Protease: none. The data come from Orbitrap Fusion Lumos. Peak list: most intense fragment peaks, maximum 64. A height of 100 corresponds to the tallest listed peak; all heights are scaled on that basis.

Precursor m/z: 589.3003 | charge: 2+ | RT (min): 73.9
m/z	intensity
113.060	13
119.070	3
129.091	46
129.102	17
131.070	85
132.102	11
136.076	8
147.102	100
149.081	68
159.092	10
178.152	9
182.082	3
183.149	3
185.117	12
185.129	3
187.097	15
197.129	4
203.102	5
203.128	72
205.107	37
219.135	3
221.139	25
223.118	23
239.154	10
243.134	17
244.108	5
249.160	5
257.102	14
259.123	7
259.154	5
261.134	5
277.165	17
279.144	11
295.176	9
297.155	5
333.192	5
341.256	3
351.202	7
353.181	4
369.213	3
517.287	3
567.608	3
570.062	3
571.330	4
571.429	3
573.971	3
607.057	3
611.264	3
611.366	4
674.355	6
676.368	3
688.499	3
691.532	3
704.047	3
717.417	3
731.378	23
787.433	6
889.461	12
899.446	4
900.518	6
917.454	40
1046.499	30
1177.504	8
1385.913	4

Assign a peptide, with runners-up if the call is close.
KLVDSMGWEL (0.99)

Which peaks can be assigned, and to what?
  132.10 y1
  159.09 imm. W
  243.13 y2-H2O
  341.26 b3
  674.36 b6
  731.38 b7
  889.46 a8
  899.45 b8-H2O
  917.45 b8
  1046.50 b9

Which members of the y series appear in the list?
y1.

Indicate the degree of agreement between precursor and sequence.
+1.0 ppm, based on a calculated m/z of 589.2997.